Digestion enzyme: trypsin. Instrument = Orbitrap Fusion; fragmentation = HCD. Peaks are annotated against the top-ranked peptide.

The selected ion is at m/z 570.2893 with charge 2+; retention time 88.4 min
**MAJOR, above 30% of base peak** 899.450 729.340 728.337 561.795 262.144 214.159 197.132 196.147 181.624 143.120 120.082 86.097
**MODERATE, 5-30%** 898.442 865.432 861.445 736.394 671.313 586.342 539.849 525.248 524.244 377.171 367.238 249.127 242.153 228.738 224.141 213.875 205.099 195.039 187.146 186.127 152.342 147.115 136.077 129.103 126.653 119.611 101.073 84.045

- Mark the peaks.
  * 147.115 = y1
* 262.144 = y2
* 377.171 = y3
* 524.244 = y4
* 671.313 = y5
* 728.337 = y6
* 898.442 = y8
* 242.153 = b2
* 129.103 = y1-H2O
* 224.141 = b2-H2O
* 101.073 = a1
* 214.159 = a2
* 84.045 = Q-NH3 immonium
* 86.097 = L/I immonium
* 120.082 = F immonium

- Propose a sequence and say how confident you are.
  * QLGIGFFDDK	firm, 99%